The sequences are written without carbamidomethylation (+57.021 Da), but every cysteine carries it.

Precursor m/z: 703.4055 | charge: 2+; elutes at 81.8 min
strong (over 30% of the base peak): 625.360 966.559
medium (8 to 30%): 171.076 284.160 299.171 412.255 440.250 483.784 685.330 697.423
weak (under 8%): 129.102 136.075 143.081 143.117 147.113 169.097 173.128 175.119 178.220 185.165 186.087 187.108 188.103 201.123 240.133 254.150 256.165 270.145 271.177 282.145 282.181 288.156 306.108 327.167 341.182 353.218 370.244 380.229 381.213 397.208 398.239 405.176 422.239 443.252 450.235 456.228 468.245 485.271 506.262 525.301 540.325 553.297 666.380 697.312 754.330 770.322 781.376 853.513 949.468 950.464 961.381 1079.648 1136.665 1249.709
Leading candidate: GVP(+15.99)GLP(+15.99)GVP(+15.99)GLLGPK
Probability correct: 0.60
Close rivals: GVP(+15.99)GLP(+15.99)GVPGLLGP(+15.99)K (0.15); other (0.25)
Neutral mass: 1404.796 Da
Fragment ions, taking the likeliest candidate:
966.559 → y10
625.360 → y13^2
284.160 → y3-NH3
697.423 → y7
171.076 → internal-P(+15.99)G
299.171 → a4
483.784 → y10^2
440.250 → b5
412.255 → a5
129.102 → a2
553.297 → b6
270.145 → b3
853.513 → y9
341.182 → internal-GLP(+15.99)G
1249.709 → y13
540.325 → y11^2
1136.665 → y12
327.167 → b4
147.113 → y1
525.301 → a6
1079.648 → y11
397.208 → internal-P(+15.99)GLP(+15.99)
143.081 → internal-P(+15.99)G-CO
666.380 → y14-NH3^2
422.239 → b5-H2O

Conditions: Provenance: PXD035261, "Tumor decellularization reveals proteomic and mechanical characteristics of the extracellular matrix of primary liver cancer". Organism: Homo sapiens. The protein sample was treated with trypsin for digestion. Run on Orbitrap Fusion Lumos, fragmented with HCD.